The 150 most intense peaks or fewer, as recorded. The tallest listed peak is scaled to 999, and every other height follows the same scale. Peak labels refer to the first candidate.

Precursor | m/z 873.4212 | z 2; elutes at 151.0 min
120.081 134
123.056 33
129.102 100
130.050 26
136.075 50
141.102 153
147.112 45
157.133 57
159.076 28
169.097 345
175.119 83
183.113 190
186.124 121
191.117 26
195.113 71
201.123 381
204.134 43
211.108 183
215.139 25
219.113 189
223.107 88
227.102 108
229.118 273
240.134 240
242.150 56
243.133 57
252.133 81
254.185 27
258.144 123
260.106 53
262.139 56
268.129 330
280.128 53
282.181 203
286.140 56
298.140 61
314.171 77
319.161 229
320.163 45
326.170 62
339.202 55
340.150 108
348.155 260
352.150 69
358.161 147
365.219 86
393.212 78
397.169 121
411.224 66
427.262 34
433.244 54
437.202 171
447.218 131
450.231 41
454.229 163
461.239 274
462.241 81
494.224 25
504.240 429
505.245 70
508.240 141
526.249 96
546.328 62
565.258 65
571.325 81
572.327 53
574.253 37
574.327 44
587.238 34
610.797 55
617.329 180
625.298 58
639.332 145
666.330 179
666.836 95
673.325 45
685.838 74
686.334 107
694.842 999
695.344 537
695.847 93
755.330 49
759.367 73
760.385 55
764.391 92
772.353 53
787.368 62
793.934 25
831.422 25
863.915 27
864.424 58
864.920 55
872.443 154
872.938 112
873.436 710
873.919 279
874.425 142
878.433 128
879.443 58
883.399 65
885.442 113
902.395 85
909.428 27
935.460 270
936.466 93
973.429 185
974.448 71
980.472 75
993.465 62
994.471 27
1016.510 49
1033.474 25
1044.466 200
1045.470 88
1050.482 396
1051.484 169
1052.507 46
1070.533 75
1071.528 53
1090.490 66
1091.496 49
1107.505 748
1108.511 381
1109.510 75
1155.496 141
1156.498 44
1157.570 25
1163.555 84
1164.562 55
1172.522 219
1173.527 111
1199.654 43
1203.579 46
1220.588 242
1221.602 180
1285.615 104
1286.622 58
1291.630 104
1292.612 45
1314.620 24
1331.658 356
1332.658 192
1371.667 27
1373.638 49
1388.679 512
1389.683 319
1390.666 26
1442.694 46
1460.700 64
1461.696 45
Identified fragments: imm(F) 120.081, y1-H2O 129.102, imm(Y) 136.075, y1 147.112, a2 191.117, b2 219.113, b3 348.155, y3-H2O 393.212, y3 411.224, a4 433.244, b4 461.239, b4 13C 462.241, a5 546.328, y4 574.253, b5 574.327, y5 673.325, y6 787.368, prec-H2O(2+) 864.424, prec-H2O(2+) 13C 864.920, y7 902.395, y8 973.429, y9 1044.466, y9 13C 1045.470, y10-NH3 1155.496, y10-NH3 13C 1156.498, y10 1172.522, y10 13C 1173.527, y11 1285.615, y11 13C 1286.622
Candidate peptides: {"FAELIQAADNVM(+31.99)TYK": "fairly confident"}
Formula: C77H120N18O26S
Precursor mass error: -3.6 ppm
Backbone bonds with an ion: 12 of 14
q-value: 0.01
Observed mass: 1744.828 Da
Order not shown by the fragments: F1-A2, T13-Y14

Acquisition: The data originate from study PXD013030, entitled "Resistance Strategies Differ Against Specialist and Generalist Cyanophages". Experimental condition: organism: Synechococcus; treatment: cyanophage infection. Peptides were generated by digestion with trypsin. Setup: Q Exactive, HCD.